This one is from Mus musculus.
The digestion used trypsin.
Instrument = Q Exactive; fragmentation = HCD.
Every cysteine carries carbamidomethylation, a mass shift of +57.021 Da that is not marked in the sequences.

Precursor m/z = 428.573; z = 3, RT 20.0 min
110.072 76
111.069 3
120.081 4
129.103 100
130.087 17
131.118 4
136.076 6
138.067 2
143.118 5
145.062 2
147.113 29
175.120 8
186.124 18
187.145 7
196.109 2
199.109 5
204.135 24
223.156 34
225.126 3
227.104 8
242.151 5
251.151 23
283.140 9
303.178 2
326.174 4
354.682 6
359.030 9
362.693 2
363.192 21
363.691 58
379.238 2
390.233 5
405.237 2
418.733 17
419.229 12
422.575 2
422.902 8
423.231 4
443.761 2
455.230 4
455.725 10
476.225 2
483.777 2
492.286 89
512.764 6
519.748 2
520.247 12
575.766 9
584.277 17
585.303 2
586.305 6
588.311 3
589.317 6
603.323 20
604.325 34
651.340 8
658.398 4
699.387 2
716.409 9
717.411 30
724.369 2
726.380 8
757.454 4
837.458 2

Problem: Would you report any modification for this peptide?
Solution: No, none to report.

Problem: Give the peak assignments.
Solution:
147.11,y1 +K
658.40,y5
379.24,y6 2+ +V
443.76,y7 2+ +E
492.29,y8 2+ +P
390.23,y10 3+ +GK
512.76,b9 2+
129.10,y1-H2O
130.09,y1-NH3
483.78,y8-NH3 2+
283.14,b3-H2O
145.06,a2
422.58,p-H2O 3+
422.90,p-NH3 3+
326.17,internal PEV

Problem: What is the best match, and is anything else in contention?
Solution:
1. DGKPEVNRQIK [0.99]